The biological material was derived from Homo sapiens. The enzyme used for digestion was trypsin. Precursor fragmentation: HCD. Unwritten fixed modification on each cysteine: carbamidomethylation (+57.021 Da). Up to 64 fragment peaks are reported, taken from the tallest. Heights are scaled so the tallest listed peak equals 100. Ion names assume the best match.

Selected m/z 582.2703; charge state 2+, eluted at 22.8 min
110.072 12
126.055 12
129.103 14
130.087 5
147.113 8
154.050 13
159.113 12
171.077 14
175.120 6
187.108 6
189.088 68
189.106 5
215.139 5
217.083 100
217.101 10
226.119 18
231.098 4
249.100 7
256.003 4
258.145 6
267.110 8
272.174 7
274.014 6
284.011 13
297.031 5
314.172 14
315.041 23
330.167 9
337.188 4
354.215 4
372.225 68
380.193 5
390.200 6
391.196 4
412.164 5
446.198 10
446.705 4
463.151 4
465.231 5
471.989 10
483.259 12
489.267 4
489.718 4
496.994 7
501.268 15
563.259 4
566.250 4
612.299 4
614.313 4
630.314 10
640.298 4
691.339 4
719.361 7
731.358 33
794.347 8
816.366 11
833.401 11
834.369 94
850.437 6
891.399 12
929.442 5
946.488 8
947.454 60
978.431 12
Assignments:
147.11  y1
390.20  y3
489.27  y4
719.36  y6
833.40  y7
946.49  y8
217.08  b2
330.17  b3
129.10  y1-18
130.09  y1-17
258.15  y2-18
465.23  y8-17^2
189.09  a2
Assignment: SEINTEVNEK picked at isotope +1
Probability correct: 0.70
Other contenders: SEIN[Deamidated]TEVNEK (0.20)
Organism: Homo sapiens; Precursor neutral mass: 1162.526 Da (M+1 peak)